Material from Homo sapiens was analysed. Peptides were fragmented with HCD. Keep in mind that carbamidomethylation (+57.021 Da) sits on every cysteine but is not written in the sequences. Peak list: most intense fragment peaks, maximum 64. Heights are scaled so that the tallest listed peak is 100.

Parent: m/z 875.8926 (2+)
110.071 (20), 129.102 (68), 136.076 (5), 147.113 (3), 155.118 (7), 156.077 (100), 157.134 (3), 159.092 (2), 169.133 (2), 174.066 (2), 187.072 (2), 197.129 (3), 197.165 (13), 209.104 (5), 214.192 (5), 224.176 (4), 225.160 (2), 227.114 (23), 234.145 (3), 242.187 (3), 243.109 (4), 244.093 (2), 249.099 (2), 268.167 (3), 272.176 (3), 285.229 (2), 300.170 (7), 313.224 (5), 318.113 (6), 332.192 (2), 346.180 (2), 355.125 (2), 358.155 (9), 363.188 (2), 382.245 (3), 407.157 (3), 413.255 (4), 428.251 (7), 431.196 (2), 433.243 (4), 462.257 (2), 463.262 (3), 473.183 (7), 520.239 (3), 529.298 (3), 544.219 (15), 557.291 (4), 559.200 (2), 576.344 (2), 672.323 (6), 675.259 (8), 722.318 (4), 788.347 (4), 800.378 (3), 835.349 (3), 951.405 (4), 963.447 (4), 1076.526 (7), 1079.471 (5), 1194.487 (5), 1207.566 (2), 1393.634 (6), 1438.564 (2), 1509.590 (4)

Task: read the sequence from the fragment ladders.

Precursor (2+) at m/z 875.8926: neutral mass 1749.771 Da.

y-ion ladder, read starting at the C-terminus, from H2O plus a proton (19.018):
y1 156.077: +137.059 = H
y2 227.114: +71.037 = A
y3 358.155: +131.041 = M
y4 473.183: +115.028 = D
y5 544.219: +71.036 = A
y6 675.259: +131.040 = M
y7 788.347: +113.088 = L/I
y8 951.405: +163.058 = Y
y(n) 1079.471: +128.066 = a gap consistent with Q, or A + G
y(n) 1194.487: +115.016 = possibly D
y(n) 1438.564: +244.077 = a gap consistent with D + E, or M(+15.99) + P
y(n) 1509.590: +71.026 = A
Spacing between the final y ion and MH+: 241.19 = a gap consistent with K + L/I

Here is the b series, read from the N-terminus and starting from a proton (1.007):
b2 242.187: +241.180 = a gap consistent with K + L/I
b3 313.224: +71.037 = A
b4 428.251: +115.027 = D
b5 557.291: +129.040 = E
b6 672.323: +115.032 = possibly D
b(n) 800.378: +128.055 = a gap consistent with Q, or A + G
b(n) 963.447: +163.069 = Y
b(n) 1076.526: +113.079 = L/I
b(n) 1207.566: +131.040 = M
b(n) 1393.634: +186.068 = a gap consistent with W, or A + D, or E + G
Remaining mass between the last b ion and MH+ - H2O: 339.13 = a stretch that the mass alone does not identify

Partial sequence: (241.180 Da)ADE(115.032 Da)(128.055 Da)YLMADMAH. Each L may be isoleucine.

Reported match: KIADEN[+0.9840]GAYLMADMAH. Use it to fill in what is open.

The gap of 241.180 is KI, calculated 241.179.
The gap of 115.032 is N[+0.9840], calculated 115.027.
The gap of 128.055 is GA, calculated 128.059.
Whole peptide: calculated 1749.770 Da, measured 1749.771.

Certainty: 0.99
Fragment assignments: 110.071 = immonium H, 136.076 = immonium Y, 156.077 = y1, 187.072 = internal-AD, 209.104 = y2-H2O, 214.192 = a2, 224.176 = b2-H2O, 225.160 = b2-NH3, 227.114 = y2, 242.187 = b2, 244.093 = internal-N[+0.9840]GA, 285.229 = a3, 313.224 = b3, 318.113 = internal-MAD, 358.155 = y3, 407.157 = internal-N[+0.9840]GAY, 428.251 = b4, 431.196 = internal-LMAD, 473.183 = y4, 529.298 = a5, 544.219 = y5, 557.291 = b5, 672.323 = b6, 675.259 = y6, 788.347 = y7, 800.378 = b8, 951.405 = y8, 963.447 = b9, 1076.526 = b10, 1079.471 = y10, 1194.487 = y11, 1207.566 = b11, 1393.634 = b13, 1438.564 = y13, 1509.590 = y14